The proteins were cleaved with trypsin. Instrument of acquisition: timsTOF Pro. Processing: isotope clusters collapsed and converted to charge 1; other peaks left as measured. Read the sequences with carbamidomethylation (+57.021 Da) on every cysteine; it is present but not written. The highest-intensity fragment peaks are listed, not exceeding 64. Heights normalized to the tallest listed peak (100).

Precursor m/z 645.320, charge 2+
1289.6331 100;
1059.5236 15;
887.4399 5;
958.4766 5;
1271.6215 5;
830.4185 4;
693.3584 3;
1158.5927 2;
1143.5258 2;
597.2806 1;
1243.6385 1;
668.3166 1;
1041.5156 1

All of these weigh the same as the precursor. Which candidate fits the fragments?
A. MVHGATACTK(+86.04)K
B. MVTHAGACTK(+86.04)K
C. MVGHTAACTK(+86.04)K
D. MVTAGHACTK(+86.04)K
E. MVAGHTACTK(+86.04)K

MVTAGHACTK(+86.04)K, listed as D.

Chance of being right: 0.90
Assignments:
* 597.2806 = b6
* 668.3166 = b7
* 693.3584 = y5
* 830.4185 = y6
* 887.4399 = y7
* 958.4766 = y8
* 1041.5156 = y9-H2O
* 1059.5236 = y9
* 1143.5258 = b10
* 1158.5927 = y10
* 1289.6331 = prec